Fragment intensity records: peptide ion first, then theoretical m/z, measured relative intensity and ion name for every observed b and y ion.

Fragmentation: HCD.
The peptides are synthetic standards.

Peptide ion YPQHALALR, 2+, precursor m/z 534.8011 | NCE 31
(175.12, 12) = y1
(261.12, 10) = b2
(288.20, 3) = y2
(340.71, 24) = y6²⁺
(359.24, 10) = y3
(389.18, 6) = b3
(404.74, 6) = y7²⁺
(453.27, 100) = y8²⁺
(472.32, 18) = y4
(543.36, 50) = y5
(597.28, 2) = b5
(680.42, 79) = y6
(710.36, 1) = b6
(808.48, 43) = y7
(894.48, 1) = b8
(905.53, 8) = y8

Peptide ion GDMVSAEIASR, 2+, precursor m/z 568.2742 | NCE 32
(173.06, 3) = b2
(175.12, 5) = y1
(262.15, 5) = y2
(304.10, 28) = b3
(333.19, 8) = y3
(403.16, 3) = b4
(446.27, 11) = y4
(490.20, 1) = b5
(575.31, 13) = y5
(646.35, 20) = y6
(733.38, 100) = y7
(832.45, 20) = y8
(963.49, 2) = y9

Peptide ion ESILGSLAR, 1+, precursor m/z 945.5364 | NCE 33
(175.12, 100) = y1
(217.08, 17) = b2
(246.16, 12) = y2
(330.17, 37) = b3
(359.24, 11) = y3
(443.25, 10) = b4
(446.27, 8) = y4
(500.27, 8) = b5
(503.29, 13) = y5
(587.30, 12) = b6
(616.38, 13) = y6
(729.46, 5) = y7
(816.49, 69) = y8

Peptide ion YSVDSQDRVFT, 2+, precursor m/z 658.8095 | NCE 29
(120.07, 16) = y1
(251.10, 100) = b2
(267.13, 38) = y2
(350.17, 3) = b3
(465.20, 13) = b4
(476.21, 13) = b8²⁺
(522.30, 15) = y4
(525.75, 8) = b9²⁺
(533.76, 3) = y9²⁺
(552.23, 1) = b5
(599.28, 2) = b10²⁺
(637.33, 17) = y5
(765.39, 14) = y6
(852.42, 47) = y7
(951.42, 13) = b8
(967.45, 77) = y8
(1050.49, 20) = b9
(1066.52, 41) = y9
(1153.55, 32) = y10
(1197.55, 4) = b10